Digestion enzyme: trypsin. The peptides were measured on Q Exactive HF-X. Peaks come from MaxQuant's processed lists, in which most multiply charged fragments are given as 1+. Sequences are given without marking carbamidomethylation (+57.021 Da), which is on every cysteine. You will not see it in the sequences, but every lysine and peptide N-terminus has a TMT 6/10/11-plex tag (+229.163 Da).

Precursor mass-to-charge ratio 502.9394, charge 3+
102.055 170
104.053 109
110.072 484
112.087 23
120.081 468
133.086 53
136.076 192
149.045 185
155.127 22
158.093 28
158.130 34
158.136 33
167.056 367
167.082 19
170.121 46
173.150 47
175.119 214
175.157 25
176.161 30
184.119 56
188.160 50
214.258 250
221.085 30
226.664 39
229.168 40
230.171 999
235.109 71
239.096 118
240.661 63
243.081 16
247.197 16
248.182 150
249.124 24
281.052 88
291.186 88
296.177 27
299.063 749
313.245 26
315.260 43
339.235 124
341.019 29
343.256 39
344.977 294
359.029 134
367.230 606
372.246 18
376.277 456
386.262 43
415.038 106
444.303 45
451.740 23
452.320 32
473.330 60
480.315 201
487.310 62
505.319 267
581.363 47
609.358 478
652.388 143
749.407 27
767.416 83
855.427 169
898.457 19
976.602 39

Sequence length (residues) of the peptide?
Residues: 8.

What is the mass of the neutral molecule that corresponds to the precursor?
1505.796 Da, found by subtracting 1.00728 from the m/z and multiplying the difference by 3.

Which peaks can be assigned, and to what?
376.277: y1
505.319: y2
652.388: y3
767.416: y4
898.457: y5
367.230: b1
184.119: b1^2
480.315: b2
240.661: b2^2
609.358: b3
855.427: b5
487.310: y2-H2O
749.407: y4-H2O
296.177: b3-H2O^2
339.235: a1
452.320: a2
581.363: a3
102.055: immonium E
104.053: immonium M
110.072: immonium H
120.081: immonium F
230.171: whole tag

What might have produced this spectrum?
HLEMDFEK
Confidence in the match: very high

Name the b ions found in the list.
b1, b2, b3 and b5.

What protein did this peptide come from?
Protein Hook homolog 2 (HOOK2, Q96ED9), residues 644 to 651.

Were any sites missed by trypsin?
None present.

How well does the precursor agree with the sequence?
With a calculated m/z of 502.9391, the error comes to +0.6 ppm.